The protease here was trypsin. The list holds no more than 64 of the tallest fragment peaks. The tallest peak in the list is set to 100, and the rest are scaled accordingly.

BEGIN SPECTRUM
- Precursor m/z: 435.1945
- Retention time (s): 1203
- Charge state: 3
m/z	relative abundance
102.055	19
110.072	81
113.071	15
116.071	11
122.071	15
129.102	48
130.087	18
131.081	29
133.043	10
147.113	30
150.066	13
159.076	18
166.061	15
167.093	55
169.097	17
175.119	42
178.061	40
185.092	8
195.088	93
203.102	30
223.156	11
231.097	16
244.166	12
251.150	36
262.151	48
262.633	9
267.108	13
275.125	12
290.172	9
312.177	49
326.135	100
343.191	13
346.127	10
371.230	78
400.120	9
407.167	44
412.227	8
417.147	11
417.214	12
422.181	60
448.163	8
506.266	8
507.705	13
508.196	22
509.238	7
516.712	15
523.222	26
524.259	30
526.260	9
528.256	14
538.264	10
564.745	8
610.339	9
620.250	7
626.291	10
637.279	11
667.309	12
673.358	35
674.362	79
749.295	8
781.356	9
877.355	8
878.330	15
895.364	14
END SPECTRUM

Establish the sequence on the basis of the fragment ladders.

At charge 3+, a precursor m/z of 435.1945 gives a neutral mass of 1302.562 Da.

y-ion ladder, read starting at the C-terminus, from H2O plus a proton (19.018):
y1 175.119: +156.101 = R
y2 262.151: +87.032 = S
y3 422.181: +160.030 = C(+57.02)
y4 523.222: +101.041 = T
y5 637.279: +114.057 = N
y7 895.364: +258.085 = tentatively E + E
The whole peptide (MH+) lies 408.20 above the last y ion, matching an unread stretch

We read the b series from the N-terminus, starting from a proton (1.007):
b2 159.076: +158.069 = possibly A + S, or G + T (order not shown)
b(n) 538.264: +379.188 = an unread stretch
b(n) 667.309: +129.045 = E
b(n) 781.356: +114.047 = N

Given the precursor mass, the b ion at 159.076 and the y ion at 895.364 break bonds that are 250.14 apart: possibly H + L/I (order not shown)
Given the precursor mass, the b ion at 538.264 and the y ion at 895.364 break bonds that are 129.05 apart: E

The steps fix {158.069}{250.14}EENTC[Carbamidomethyl]SR, where a mass stands for residues that they leave open.

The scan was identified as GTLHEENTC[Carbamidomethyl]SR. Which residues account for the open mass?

158.069: GT, 158.069 by calculation
250.14: LH, 250.143 by calculation
Its calculated mass is 1302.562 Da, and the precursor gives 1302.562.

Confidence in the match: 99%
Annotated peaks: 102.06 -> Imm-E | 110.07 -> Imm-H | 131.08 -> a2 | 133.04 -> Imm-C(cam) | 159.08 -> b2 | 175.12 -> y1 | 244.17 -> a3 | 262.15 -> y2 | 422.18 -> y3 | 507.71 -> y8-H2O²⁺ | 508.20 -> y8-NH3²⁺ | 509.24 -> LHEE internal | 516.71 -> y8²⁺ | 523.22 -> y4 | 538.26 -> b5 | 564.75 -> y9-NH3²⁺ | 620.25 -> y5-NH3 | 637.28 -> y5 | 667.31 -> b6 | 749.30 -> y6-NH3 | 781.36 -> b7 | 877.36 -> y7-H2O | 878.33 -> y7-NH3 | 895.36 -> y7